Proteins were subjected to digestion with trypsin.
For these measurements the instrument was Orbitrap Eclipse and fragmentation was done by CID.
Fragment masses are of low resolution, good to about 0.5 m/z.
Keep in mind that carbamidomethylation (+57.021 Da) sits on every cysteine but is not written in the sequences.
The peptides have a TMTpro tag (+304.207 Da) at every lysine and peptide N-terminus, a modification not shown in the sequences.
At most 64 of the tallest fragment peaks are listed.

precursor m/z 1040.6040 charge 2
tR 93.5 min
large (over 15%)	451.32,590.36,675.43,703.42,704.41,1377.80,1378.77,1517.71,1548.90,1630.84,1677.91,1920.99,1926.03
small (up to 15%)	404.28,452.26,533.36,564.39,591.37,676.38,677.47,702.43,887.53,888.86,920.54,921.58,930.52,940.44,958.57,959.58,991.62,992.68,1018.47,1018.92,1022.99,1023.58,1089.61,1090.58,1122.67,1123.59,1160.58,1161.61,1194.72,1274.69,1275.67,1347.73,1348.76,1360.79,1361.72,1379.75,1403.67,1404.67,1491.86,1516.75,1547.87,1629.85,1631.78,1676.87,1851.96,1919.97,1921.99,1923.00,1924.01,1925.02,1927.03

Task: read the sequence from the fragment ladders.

At charge 2+, a precursor m/z of 1040.6040 gives a neutral mass of 2079.193 Da.

Here is the y series, read from the C-terminus and starting from water plus a proton (19.018):
y1 451.32: +432.30 = K(+304.21)
y2 564.39: +113.07 = L/I
y3 677.47: +113.08 = L/I
y5 920.54: +243.07 = a gap that fits D + Q, or E + N, or G + W, or R + S (order open)
y6 991.62: +71.08 = A
y7 1122.67: +131.05 = M
y ion 1377.80: +255.13 = a gap that fits R + V (order open)
y ion 1547.87: +170.07 = a gap that fits A + V, or G + L/I (order open)
y ion 1676.87: +129.00 = E
Remainder from the last y ion to MH+: 403.33 = V with the terminal +304.21

b ladder, read from the N-terminal end, beginning with a proton (1.007):
b1 404.28: +403.27 = V with the terminal +304.21
b2 533.36: +129.08 = E
b3 590.36: +57.00 = G
b4 703.42: +113.06 = L/I
b6 887.53: +184.11 = a gap that fits A + L/I, or P + S (order open)
b7 958.57: +71.04 = A
b8 1089.61: +131.04 = M
b9 1160.58: +70.97 = A
b10 1274.69: +114.11 = N
b11 1403.67: +128.98 = E
b12 1516.75: +113.08 = L/I
b13 1629.85: +113.10 = L/I
MH+ less water exceeds the last b ion by 432.34, corresponding to K(+304.21)

These steps get as far as VEGL[gap 184.11]AMANELLK, leaving the gaps open. Each L may be isoleucine.

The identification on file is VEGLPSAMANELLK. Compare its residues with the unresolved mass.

184.11: PS, 184.085 by calculation
The whole peptide comes to 2079.190 Da, against 2079.193 measured.

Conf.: confident
Peak identities: 703.42 -> b4, 1377.80 -> y10, 704.41 -> b4 isotope, 590.36 -> b3, 451.32 -> y1, 675.43 -> a4, 533.36 -> b2, 920.54 -> y5, 991.62 -> y6, 564.39 -> y2, 404.28 -> b1, 677.47 -> y3, 1629.85 -> b13, 958.57 -> b7, 591.37 -> b3 isotope, 1122.67 -> y7, 921.58 -> y5 isotope, 1403.67 -> b11, 1360.79 -> y10-NH3, 1089.61 -> b8, 1361.72 -> y10-NH3 isotope, 1516.75 -> b12, 1547.87 -> y12, 452.26 -> y1 isotope, 1676.87 -> y13, 887.53 -> b6, 1160.58 -> b9, 930.52 -> a7, 940.44 -> b7-H2O, 1274.69 -> b10